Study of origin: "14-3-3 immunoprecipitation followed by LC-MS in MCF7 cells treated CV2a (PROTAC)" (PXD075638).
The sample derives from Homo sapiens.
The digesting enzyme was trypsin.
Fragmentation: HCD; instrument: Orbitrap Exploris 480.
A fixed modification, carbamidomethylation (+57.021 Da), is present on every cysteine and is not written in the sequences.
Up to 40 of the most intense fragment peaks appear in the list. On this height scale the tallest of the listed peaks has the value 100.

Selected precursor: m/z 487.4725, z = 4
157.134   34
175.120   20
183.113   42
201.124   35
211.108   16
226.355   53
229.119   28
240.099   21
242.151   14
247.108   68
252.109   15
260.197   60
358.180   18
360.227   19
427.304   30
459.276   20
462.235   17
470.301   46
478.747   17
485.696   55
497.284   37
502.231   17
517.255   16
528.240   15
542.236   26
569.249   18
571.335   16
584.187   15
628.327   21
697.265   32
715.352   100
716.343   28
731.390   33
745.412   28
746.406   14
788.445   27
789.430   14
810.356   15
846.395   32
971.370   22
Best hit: QYLDHCGNLMSMHNVK - 90%
Bonds covered: 5 of 15; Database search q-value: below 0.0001; Source protein: Cyclin-dependent kinase 18 (CDK18, Q07002); Residues: 228-243; Observed mass: 1945.861 Da
Annotated peaks:
358.180  y6++
360.227  y3
485.696  b8-H2O++
497.284  y4
502.231  b4-H2O
542.236  b9-H2O++
628.327  y5
715.352  y6
846.395  y7
971.370  b8-NH3